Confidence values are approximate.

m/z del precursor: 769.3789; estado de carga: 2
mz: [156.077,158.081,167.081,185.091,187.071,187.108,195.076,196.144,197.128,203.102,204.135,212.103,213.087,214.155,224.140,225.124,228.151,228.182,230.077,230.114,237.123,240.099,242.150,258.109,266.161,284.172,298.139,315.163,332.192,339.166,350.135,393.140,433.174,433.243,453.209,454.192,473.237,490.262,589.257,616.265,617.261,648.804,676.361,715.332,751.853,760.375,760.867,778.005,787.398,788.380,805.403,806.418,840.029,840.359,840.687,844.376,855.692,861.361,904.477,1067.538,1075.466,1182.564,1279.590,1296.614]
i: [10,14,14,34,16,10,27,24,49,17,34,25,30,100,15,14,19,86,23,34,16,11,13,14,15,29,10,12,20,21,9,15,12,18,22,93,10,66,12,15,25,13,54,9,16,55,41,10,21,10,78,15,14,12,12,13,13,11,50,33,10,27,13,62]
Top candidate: QINDYVEK(cm)GTQGK - 75%
Precursor neutral mass: 1536.743 Da
Interpreted peaks:
  187.108 y2-NH3
  204.135 y2
  212.103 internal-TQ-H2O
  214.155 a2
  224.140 b2-H2O
  225.124 b2-NH3
  230.077 internal-ND
  230.114 internal-TQ
  242.150 b2
  315.163 y3-NH3
  332.192 y3
  339.166 b3-NH3
  393.140 internal-NDY
  433.243 y4
  453.209 b4-H2O
  454.192 b4-NH3
  473.237 y5-NH3
  490.262 y5
  616.265 b5-H2O
  617.261 b5-NH3
  648.804 y11^2+
  676.361 y6
  715.332 b6-H2O
  760.375 p-H2O^2+
  760.867 p-NH3^2+
  787.398 y7-H2O
  788.380 y7-NH3
  805.403 y7
  844.376 b7-H2O
  904.477 y8
  1067.538 y9
  1182.564 y10
  1279.590 y11-NH3
  1296.614 y11

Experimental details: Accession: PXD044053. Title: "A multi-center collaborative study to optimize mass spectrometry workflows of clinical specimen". Source organism: Homo sapiens. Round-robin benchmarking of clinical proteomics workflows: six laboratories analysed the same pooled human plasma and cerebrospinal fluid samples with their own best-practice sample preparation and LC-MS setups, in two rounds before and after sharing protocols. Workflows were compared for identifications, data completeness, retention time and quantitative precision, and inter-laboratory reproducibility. Protein cleavage by trypsin. Fragmentation method: HCD.